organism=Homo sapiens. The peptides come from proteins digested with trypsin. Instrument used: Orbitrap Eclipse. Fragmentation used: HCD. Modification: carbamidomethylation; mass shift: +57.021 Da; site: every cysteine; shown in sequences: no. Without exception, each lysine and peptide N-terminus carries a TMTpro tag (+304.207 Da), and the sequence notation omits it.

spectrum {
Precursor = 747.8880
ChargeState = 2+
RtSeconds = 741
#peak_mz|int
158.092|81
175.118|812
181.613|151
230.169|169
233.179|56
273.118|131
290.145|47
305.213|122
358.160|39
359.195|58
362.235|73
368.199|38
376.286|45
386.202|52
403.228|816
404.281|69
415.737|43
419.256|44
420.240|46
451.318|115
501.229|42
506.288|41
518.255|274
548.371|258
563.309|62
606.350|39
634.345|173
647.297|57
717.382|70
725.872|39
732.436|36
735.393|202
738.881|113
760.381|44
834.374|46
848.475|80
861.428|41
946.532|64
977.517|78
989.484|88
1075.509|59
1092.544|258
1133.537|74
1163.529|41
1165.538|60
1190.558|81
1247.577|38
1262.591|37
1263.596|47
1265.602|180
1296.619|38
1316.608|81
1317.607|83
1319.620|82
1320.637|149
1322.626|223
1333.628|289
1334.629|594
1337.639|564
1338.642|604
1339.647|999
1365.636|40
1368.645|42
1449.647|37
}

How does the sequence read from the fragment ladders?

A neutral mass of 1493.761 Da follows from the precursor at m/z 747.8880 with charge 2+.

We read the y series from the C-terminus, starting from water plus a proton (19.018):
y1 175.118: +156.100 = R
y2 290.145: +115.027 = D
y3 403.228: +113.083 = L/I
y4 518.255: +115.027 = D
y5 647.297: +129.042 = E
y6 760.381: +113.084 = L/I
y7 861.428: +101.047 = T
y 989.484: +128.056 = a gap (could be Q, or A + G, in either order)
y 1133.537: +144.053 = a gap (could be G + S, in either order)
Interval from the last y ion to the full peptide (MH+): 361.23 = G with the terminal +304.21

Here is the b series, read from the N-terminus and starting from a proton (1.007):
b1 362.235: +361.228 = G with the terminal +304.21
b2 419.256: +57.021 = G
b3 506.288: +87.032 = S
b4 563.309: +57.021 = G
b5 634.345: +71.036 = A
b6 735.393: +101.048 = T
b7 848.475: +113.082 = L/I
b8 977.517: +129.042 = E
b9 1092.544: +115.027 = D
Step from the last b ion to MH+ less water: 384.21 = a stretch that the mass alone does not identify

Assigned peptide GGSGATLEDLDR, theoretical mass 1493.765 Da. These steps cannot tell L from I.

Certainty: high
Fragment matches: 158.092: y(1)-NH3+, 175.118: y(1)+, 273.118: y(2)-NH3+, 290.145: y(2)+, 305.213: whole tag, 358.160: int. LED, 362.235: b(1)+, 386.202: y(3)-NH3+, 403.228: y(3)+, 419.256: b(2)+, 501.229: y(4)-NH3+, 506.288: b(3)+, 518.255: y(4)+, 563.309: b(4)+, 606.350: a(5)+, 634.345: b(5)+, 647.297: y(5)+, 717.382: b(6)-H2O+, 735.393: b(6)+, 738.881: parent-H2O++, 760.381: y(6)+, 848.475: b(7)+, 861.428: y(7)+, 977.517: b(8)+, 989.484: y(9)+, 1092.544: b(9)+, 1133.537: y(11)+